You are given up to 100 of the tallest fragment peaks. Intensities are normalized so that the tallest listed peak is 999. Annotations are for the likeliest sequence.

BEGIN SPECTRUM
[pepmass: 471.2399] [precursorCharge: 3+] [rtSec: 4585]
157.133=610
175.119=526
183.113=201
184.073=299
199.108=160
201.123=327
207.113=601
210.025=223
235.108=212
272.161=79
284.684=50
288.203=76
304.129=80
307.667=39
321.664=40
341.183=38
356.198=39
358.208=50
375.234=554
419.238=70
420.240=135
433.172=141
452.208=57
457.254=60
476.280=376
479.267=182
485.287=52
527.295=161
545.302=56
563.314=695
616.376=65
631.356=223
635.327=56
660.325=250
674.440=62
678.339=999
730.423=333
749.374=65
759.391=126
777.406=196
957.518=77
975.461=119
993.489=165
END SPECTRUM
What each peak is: {"y1 +R": 175.119, "y2 +L": 288.203, "y3 +S": 375.234, "y4 +T": 476.280, "y5 +S": 563.314, "y6 +D": 678.339, "y7 +V": 777.406, "y9 +SE": 993.489, "b3 +ALS": 272.161, "y3-NH3": 358.208, "y5-H2O": 545.302, "y6-H2O": 660.325, "y7-H2O": 759.391, "y9-H2O": 975.461, "a2": 157.133, "int LS-H2O": 183.113, "int LS": 201.123, "int SF-CO": 207.113, "int SF": 235.108}
Sequence: ALSFSEVDSTSLR
Assignment confidence: almost certain, 99%
Calculated mass: 1410.6991 Da
Mass error: -0.9 ppm
Bond coverage: 9 of 12
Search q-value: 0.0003
Measured neutral mass: 1410.698 Da

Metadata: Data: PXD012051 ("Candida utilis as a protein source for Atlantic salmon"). Sample from Salmo salar. Sample details: material: blood plasma. Protein digestion was performed with trypsin. Recorded on Q Exactive.